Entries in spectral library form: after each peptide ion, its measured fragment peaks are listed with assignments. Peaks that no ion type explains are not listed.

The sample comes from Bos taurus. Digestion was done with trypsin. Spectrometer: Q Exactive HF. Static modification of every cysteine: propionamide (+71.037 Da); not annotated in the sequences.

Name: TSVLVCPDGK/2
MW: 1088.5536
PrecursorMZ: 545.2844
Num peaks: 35
84.081 75 K-NH3 immonium
86.097 360 L/I immonium
88.040 32 D immonium
129.102 140 y1-H2O
130.087 46 y1-NH3
147.112 95 y1
161.092 460 a2
171.076 201 b2-H2O
185.165 274 int(VL-CO)
186.124 45 y2-H2O
187.108 71 y2-NH3
189.087 546 b2
204.134 311 y2
213.159 210 int(VL)
270.145 924 b3-H2O
274.121 97 int(VC)
288.155 433 b3
300.192 48 int(SVL)
312.225 31 int(VLV)
319.161 65 y3
345.167 66 y6^2+
373.244 60 a4
383.228 45 b4-H2O
387.132 81 int(CPD)
387.205 65 int(LVC)
398.204 101 y4-H2O
401.241 123 b4
401.708 72 y7^2+
416.214 999 y4
572.247 99 y5-H2O
573.238 67 y5-NH3
590.259 779 y5
689.328 723 y6
802.411 627 y7
901.479 202 y8
Est. probability: 99%